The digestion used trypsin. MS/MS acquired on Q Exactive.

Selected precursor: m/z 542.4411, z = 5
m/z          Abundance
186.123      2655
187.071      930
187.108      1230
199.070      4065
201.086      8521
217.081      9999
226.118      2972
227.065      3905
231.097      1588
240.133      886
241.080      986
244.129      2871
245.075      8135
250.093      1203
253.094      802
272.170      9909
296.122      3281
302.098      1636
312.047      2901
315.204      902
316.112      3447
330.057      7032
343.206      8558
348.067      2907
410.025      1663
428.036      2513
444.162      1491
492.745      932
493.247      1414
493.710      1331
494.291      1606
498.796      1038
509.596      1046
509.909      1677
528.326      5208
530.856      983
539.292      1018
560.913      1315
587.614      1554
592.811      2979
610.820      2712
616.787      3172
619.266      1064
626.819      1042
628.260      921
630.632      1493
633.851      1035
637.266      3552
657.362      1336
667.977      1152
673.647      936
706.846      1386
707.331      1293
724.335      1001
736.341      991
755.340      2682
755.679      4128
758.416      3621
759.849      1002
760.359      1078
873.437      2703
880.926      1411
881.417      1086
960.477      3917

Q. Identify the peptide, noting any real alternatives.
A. AEDEGSTEEGGKADEDKSDTEGKPAR
Probability: 99%
Not ruled out: none found

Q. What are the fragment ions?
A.
  201.086 b2+
  302.098 internal-DEG
  316.112 b3+
  343.206 y3+
  528.326 y5+
  587.614 y17+++
  630.632 y18+++
  657.362 y6+
  673.647 y19+++
  707.331 y20+++
  724.335 y13++
  736.341 y21+++
  755.340 y22+++
  755.679 y22+++ M+1
  758.416 y7+
  759.849 y14++
  873.437 y8+
  880.926 y17++
  960.477 y9+

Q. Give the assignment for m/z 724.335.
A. The ion at m/z 724.335 is y13++, corresponding to the last 13 residues (DEDKSDTEGKPAR), charge 2+.

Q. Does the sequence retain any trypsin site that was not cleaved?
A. 2 altogether: after K12 and K17.